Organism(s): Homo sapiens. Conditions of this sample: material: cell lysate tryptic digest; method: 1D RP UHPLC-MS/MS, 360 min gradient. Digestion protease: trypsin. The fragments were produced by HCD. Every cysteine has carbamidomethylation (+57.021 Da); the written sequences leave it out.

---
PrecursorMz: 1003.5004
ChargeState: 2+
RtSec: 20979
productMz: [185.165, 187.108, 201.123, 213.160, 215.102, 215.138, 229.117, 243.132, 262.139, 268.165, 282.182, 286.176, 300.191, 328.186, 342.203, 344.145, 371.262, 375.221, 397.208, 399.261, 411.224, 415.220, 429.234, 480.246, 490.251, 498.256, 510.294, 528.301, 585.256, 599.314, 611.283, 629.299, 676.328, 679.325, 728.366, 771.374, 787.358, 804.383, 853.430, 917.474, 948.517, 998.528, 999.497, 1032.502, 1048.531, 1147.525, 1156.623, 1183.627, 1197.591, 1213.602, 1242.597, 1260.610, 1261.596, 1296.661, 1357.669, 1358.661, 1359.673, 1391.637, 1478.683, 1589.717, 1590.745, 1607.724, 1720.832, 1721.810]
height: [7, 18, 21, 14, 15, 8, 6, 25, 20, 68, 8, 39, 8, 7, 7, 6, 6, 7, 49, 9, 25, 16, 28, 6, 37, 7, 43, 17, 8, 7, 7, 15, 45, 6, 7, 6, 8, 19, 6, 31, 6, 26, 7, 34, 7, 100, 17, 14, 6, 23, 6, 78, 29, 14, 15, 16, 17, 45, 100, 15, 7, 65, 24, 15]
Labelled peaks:
262.139: y2
375.221: y3
490.251: y4
676.328: y5
804.383: y6
917.474: y7
1032.502: y8
1147.525: y9
1260.610: y10
1391.637: y11
1478.683: y12
1607.724: y13
1720.832: y14
187.108: b2
286.176: b3
399.261: b4
528.301: b5
787.358: y6-17
1242.597: y10-18
1589.717: y13-18
268.165: b3-18
510.294: b5-18
728.366: b7-18
371.262: a4
185.165: int(VL-28)
201.123: int(ID-28)
213.160: int(VL)
215.138: int(LE-28)
229.117: int(ID)
243.132: int(LE)
282.182: int(SVL-18)
300.191: int(SVL)
342.203: int(VLE)
344.145: int(IDD)
429.234: int(SVLE)
Suggested sequence: VSVLESMIDDLQWDIDK 99%
Elemental formula: C88H140N20O31S
Bond coverage: 14 of 16
Organism: Homo sapiens
Observed mass: 2004.986 Da
Order taken from the database: V1-S2, D16-K17